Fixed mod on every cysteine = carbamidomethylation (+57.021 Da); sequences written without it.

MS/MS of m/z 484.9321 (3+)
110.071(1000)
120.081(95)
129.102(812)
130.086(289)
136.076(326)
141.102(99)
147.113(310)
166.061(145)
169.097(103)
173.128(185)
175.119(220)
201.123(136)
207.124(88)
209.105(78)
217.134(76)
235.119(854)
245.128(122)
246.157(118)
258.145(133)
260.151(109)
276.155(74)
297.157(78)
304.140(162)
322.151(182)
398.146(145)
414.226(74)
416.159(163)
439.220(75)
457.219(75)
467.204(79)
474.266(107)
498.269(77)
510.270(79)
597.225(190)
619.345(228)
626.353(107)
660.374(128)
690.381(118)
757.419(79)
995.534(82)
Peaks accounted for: 147.113 y1; 276.155 y2; 619.345 y5; 690.381 y6; 414.226 y7++; 995.534 y9; 498.269 y9++; 626.353 b6; 129.102 y1-H2O; 130.086 y1-NH3; 258.145 y2-H2O; 110.071 H immonium; 120.081 F immonium
Sequence: KTVEPAHAPFVEK
How sure: 99%
Calculated mass: 1451.7773 Da
Precursor mass error: -1.9 ppm
Explained intensity: 45%
Bonds covered: 6 of 12
Protein: Actin cross-linking family 7 (MACF1, A0A5F9DUI0)
Species: Oryctolagus cuniculus
Residues the ladder does not order: K1-E4, P5-A6, P9-V11

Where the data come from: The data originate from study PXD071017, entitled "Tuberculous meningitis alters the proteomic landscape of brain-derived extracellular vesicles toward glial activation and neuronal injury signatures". Sample origin: Oryctolagus cuniculus. Conditions of this sample: material: brain-derived extracellular vesicles. Peptides were generated by digestion with trypsin. Source instrument: Orbitrap Exploris 240.